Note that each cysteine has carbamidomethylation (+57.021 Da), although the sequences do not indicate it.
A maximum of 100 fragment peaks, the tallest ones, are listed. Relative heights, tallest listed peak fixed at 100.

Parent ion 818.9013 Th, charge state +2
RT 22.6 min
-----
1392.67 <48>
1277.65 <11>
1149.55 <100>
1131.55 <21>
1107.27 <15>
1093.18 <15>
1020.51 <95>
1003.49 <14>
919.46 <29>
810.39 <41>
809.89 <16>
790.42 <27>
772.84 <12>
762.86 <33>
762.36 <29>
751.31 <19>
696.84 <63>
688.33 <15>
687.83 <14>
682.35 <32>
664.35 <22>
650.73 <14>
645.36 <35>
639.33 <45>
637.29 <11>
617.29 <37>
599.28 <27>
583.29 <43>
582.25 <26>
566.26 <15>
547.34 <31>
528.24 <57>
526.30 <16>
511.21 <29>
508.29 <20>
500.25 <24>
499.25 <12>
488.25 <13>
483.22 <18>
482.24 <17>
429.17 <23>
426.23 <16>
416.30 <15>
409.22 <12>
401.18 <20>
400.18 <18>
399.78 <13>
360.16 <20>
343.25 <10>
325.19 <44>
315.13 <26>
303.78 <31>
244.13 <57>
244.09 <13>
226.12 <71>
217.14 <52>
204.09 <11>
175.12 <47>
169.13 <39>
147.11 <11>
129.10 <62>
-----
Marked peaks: 175.12 -> y1 +R; 416.30 -> y3 +LK; 547.34 -> y4 +M; 790.42 -> y6 +NE; 919.46 -> y7 +E; 1020.51 -> y8 +T; 1149.55 -> y9 +E; 1277.65 -> y10 +K; 639.33 -> y10^2+; 1392.67 -> y11 +D; 696.84 -> y11^2+; 762.36 -> y12^2+ +M; 360.16 -> b3 +LMD; 488.25 -> b4 +K; 617.29 -> b5 +E; 1003.49 -> y8-NH3; 1131.55 -> y9-H2O; 687.83 -> y11-H2O^2+; 688.33 -> y11-NH3^2+; 599.28 -> b5-H2O; 217.14 -> a2; 809.89 -> prec-H2O^2+; 810.39 -> prec-NH3^2+; 244.09 -> internal EN; 244.13 -> internal DK; 762.86 -> y12^2+ M+1
Best match: LMDKETENEMLKR
Conf.: 0.99
Modifications: none
Mass error: -4.9 ppm
Intensity explained: 52%
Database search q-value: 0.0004
Source protein: Major antigen-like (LOC116302485, A0A6P8ILG1)
Neutral mass: 1635.788 Da

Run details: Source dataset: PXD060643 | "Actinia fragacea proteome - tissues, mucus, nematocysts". Sample species: Actinia fragacea. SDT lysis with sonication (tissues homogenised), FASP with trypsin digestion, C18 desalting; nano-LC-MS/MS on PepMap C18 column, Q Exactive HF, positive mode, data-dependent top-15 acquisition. Sample conditions: extract: SDT buffer protein extract, trypsin digest. Peptides were produced with trypsin as the protease. Run on Q Exactive HF, fragmented with HCD.